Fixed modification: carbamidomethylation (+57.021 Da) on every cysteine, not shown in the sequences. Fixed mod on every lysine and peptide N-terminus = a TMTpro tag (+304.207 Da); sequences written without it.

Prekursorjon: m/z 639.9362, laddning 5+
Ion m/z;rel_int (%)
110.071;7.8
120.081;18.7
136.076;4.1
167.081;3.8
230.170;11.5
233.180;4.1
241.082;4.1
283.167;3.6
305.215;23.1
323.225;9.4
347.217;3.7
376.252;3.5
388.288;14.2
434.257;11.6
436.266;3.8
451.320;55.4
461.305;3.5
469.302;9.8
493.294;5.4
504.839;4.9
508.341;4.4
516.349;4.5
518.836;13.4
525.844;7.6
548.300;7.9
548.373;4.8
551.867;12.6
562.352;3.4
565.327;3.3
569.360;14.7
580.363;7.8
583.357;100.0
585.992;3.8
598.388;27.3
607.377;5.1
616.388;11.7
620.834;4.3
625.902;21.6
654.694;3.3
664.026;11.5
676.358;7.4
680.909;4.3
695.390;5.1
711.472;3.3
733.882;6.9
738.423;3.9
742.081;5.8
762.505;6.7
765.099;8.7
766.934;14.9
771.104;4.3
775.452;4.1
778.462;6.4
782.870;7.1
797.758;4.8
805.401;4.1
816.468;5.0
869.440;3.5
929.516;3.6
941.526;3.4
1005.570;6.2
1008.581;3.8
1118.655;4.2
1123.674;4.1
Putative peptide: ENQEPLRS[Phospho]PEVGDEEALRPLTK
P(correct): 99%
Elemental formula: C122[13C]14H226N33[15N]4O48P
Share of listed intensity explained: 33%
Cleavages seen: 14 of 21
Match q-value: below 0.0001
From protein: Nestin (NES, P48681)
Position in protein: 673-694
Protein's organism: Homo sapiens
Observed mass: 3194.645 Da
Stretches of unproven order: P5-S8, P9-E10, L17-R18, P19-T21
Identified fragments: 451.320: y1, 305.215: whole tag, 766.934: y11 2+, 551.867: y7 2+, 616.388: y8 2+, 434.257: b1, 548.300: b2, 676.358: b3, 782.870: b10 2+, 733.882: b10-H3PO4 2+, 762.505: y4, 816.468: y12 2+, 797.758: y18 3+, 516.349: y6 2+, 680.909: y9 2+, 620.834: b8-H3PO4 2+, 805.401: b4, 738.423: y10 2+, 929.516: y14 2+, 869.440: b13-H3PO4 2+

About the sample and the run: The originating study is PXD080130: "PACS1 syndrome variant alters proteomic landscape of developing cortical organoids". organism=Homo sapiens. The sample: material: cortical organoids. Protein digestion was performed with trypsin. Instrument used: Orbitrap Fusion Lumos. Fragmentation used: HCD.